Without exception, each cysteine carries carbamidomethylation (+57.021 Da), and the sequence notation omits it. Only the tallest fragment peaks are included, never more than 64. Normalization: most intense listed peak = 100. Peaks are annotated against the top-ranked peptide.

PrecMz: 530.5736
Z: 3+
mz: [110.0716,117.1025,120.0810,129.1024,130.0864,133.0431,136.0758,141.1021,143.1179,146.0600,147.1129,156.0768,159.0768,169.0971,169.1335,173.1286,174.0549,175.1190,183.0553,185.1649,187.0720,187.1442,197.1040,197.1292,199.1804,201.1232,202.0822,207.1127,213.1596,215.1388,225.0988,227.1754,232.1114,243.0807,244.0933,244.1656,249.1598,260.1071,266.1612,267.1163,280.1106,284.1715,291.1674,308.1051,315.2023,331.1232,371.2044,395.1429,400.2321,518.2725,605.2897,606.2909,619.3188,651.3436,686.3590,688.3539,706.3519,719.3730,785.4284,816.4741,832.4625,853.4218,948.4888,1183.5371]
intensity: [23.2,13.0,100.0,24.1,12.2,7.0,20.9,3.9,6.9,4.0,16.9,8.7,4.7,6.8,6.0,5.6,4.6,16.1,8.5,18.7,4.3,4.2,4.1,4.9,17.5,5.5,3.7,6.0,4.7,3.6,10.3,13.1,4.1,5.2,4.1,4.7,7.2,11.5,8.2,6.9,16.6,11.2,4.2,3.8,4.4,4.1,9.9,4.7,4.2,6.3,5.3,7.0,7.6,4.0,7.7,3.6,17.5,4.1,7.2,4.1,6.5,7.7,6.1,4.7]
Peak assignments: 147.1129 [y1 +K]; 284.1715 [y2 +H]; 371.2044 [y3 +S]; 518.2725 [y4 +F]; 619.3188 [y5 +T]; 706.3519 [y6 +S]; 853.4218 [y7 +F]; 1183.5371 [y10 +SNE]; 260.1071 [b2 +VC]; 129.1024 [y1-H2O]; 130.0864 [y1-NH3]; 266.1612 [y2-H2O]; 232.1114 [a2]; 331.1232 [internal SNE]; 110.0716 [imm. H]; 120.0810 [imm. F]; 133.0431 [imm. C(cam)]
Peptide matches:
1. VCFSNEFSTFSHK | secure, 99%
Calculated mass: 1588.6980 Da; Error: +0.6 ppm; Backbone bonds with an ion: 9 of 12; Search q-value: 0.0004; Measured neutral mass: 1588.699 Da; Order not shown by the fragments: V1-C2, S4-E6

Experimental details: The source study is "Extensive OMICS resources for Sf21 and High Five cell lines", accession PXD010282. The study covers Spodoptera frugiperda and Trichoplusia ni. The sample: strain: Sf21; material: cells; extract: tryptic peptides, high pH reversed-phase prefractionated; method: MaxQuant Andromeda peak list, HCD FTMS. Protease for the digest: trypsin. Note that fragments of known charge are reported as if singly charged.